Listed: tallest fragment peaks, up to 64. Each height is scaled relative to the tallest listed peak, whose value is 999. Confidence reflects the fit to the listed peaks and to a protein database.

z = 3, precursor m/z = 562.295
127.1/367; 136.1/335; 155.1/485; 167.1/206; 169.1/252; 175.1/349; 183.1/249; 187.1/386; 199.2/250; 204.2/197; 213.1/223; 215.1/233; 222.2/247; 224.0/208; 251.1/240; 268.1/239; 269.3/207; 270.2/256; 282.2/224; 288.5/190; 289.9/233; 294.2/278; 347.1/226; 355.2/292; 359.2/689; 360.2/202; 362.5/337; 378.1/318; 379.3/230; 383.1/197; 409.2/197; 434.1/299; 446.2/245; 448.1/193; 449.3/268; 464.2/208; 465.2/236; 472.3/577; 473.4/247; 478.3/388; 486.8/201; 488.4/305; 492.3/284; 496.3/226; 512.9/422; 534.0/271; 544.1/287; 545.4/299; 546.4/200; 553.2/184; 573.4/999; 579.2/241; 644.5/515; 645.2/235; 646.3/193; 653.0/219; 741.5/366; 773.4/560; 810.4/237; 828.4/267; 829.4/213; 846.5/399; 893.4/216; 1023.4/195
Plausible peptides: {"GPLPLS[Phospho]PDSPATLLAR": "about even", "GPLPLSPDS[Phospho]PATLLAR": "about even"}
Positional isomers that this scan does not fully resolve.
From protein: Potassium/sodium hyperpolarization-activated cyclic nucleotide-gated channel 3 (Hcn3, O88705)
Residues: 628-643
Organism: Mus musculus
Precursor neutral mass: 1683.863 Da
Ions assigned, assuming the first:
m/z 127.1: a2
m/z 155.1: b2
m/z 175.1: y1
m/z 268.1: b3
m/z 359.2: y3
m/z 360.2: y3 isotope
m/z 472.3: y4 or y9++
m/z 478.3: b5
m/z 573.4: y5
m/z 644.5: y6
m/z 741.5: y7
m/z 828.4: y8

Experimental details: The analysed material came from Mus musculus. The instrument used was Orbitrap Fusion Lumos. MS2 resolution: low (0.5 m/z tolerance).